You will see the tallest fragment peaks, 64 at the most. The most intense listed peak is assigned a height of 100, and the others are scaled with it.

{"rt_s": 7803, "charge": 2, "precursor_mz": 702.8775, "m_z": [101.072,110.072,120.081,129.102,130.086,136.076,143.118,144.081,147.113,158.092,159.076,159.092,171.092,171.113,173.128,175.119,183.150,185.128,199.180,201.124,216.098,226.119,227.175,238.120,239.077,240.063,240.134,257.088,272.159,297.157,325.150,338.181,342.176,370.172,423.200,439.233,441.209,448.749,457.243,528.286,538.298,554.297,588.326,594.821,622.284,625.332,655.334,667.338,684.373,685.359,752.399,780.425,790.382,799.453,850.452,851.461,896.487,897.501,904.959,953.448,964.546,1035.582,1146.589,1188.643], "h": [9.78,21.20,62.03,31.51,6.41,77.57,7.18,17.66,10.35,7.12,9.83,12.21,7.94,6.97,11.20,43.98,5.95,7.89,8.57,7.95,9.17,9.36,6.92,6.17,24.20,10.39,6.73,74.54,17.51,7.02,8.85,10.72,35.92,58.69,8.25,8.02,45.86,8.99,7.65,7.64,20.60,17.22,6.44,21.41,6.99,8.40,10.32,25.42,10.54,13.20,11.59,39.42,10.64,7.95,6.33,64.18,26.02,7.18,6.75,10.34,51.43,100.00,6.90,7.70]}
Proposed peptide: (fo)-NNIALALEVTYR
Probability correct: 85%
Chemical formula: C62H101N17O20; Monoisotopic mass: 1403.7409 Da; Precursor error: -0.3 ppm; Intensity explained: 61%; From protein: ATP synthase peripheral stalk subunit b, mitochondrial (Atp5pb, Q9CQQ7); Position in protein: 172-183; Observed mass: 1403.740 Da
Peak labels:
y1+: 175.119
y2+: 338.181
y3+: 439.233
y4+: 538.298
y5+: 667.338
y6+: 780.425
y7+: 851.461
y8+: 964.546
y9+: 1035.582
b2+: 257.088
b3+: 370.172
b4+: 441.209
b5+: 554.297
b6+: 625.332
y1-NH3+: 158.092
b2-H2O+: 239.077
b2-NH3+: 240.063
b4-H2O+: 423.200
a3+: 342.176
internal VT-CO: 173.128
internal IA: 185.128
internal VT: 201.124
imm(Y): 136.076

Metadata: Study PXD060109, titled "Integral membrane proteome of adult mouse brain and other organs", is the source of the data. The sample originates from Mus musculus. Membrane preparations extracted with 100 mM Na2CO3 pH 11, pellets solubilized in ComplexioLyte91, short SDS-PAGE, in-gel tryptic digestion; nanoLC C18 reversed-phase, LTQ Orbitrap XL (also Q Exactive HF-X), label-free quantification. Sample details: genotype: wild type; material: kidney; extract: integral membrane fraction (carbonate-extracted); time: adult. Protease used: trypsin.